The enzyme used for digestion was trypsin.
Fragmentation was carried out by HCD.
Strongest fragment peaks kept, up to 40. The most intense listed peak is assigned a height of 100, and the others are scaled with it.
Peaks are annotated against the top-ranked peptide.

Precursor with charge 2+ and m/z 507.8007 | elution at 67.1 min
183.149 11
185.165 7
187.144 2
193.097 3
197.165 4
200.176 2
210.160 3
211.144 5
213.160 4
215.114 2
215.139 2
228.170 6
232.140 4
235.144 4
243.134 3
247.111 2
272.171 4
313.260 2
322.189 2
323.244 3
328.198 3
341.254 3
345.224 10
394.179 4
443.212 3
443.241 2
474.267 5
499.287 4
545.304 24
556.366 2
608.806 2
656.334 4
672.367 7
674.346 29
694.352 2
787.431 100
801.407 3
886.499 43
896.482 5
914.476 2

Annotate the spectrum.
185.165 -> int. VL-CO; 200.176 -> a2+; 210.160 -> b2-H2O+; 211.144 -> b2-NH3+; 213.160 -> int. VL; 215.114 -> y2-NH3+; 215.139 -> int. LE-CO; 228.170 -> b2+; 232.140 -> y2+; 243.134 -> int. LE; 313.260 -> a3+; 323.244 -> b3-H2O+; 328.198 -> y3-NH3+; 341.254 -> b3+; 345.224 -> y3+; 443.212 -> int. LEAE; 474.267 -> y4+; 499.287 -> precursor-NH3++; 545.304 -> y5+; 656.334 -> y6-H2O+; 674.346 -> y6+; 787.431 -> y7+; 886.499 -> y8+

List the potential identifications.
KVLEAEIGR (firm)

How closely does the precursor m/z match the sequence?
Using the theoretical m/z of 507.8007, one obtains an error of -0.1 ppm.

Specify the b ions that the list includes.
b2 and b3.